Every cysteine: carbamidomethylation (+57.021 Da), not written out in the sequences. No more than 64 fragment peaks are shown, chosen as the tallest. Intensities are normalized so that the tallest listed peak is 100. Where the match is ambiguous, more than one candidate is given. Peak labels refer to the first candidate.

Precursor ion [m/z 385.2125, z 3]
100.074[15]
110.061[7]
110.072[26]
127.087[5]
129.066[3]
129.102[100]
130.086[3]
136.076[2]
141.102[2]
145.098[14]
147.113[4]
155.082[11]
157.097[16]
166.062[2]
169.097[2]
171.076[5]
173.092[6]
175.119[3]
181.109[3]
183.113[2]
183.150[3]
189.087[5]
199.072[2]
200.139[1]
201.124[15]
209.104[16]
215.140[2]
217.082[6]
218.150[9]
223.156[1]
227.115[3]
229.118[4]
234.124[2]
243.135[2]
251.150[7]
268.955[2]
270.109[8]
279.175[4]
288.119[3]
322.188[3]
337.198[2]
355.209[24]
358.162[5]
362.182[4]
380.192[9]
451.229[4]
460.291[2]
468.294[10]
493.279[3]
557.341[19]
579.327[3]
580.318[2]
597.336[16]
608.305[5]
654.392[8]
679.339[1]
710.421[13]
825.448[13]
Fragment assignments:
ion	m/z
y1 +K	147.113
y2 +A	218.150
y3 +H	355.209
y4 +I	468.294
y5 +E	597.336
y6 +I	710.421
y7 +D	825.448
b2 +GV	157.097
y1-17	130.086
y2-17	201.124
y3-18	337.198
y5-18	579.327
a2	129.102
a3	200.139
AT-28 internal	145.098
AT-18 internal	155.082
AT internal	173.092
HA-28 internal	181.109
TD-28 internal	189.087
TD-18 internal	199.072
HA internal	209.104
IE-28 internal	215.140
TD internal	217.082
IH-28 internal	223.156
DI internal	229.118
IE internal	243.135
IH internal	251.150
ATD-18 internal	270.109
ATD internal	288.119
IHA internal	322.188
DIE internal	358.162
EIH-18 internal	362.182
EIH internal	380.192
EIHA internal	451.229
IEIH internal	493.279
immonium H	110.072
Possible sequences: {"GVATDIEIHAK": "very strong"}
PTMs: none; Molecular formula: C50H84N14O17; Calculated mass: 1152.6139 Da; Mass error: +1.5 ppm; Explained intensity: 79%; Bond coverage: 8 of 10; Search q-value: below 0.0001; Precursor neutral mass: 1152.616 Da

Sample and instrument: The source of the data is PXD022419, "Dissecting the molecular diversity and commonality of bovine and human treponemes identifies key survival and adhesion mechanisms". Sample details: material: cell pellet. Digested with trypsin. Instrument: Q Exactive.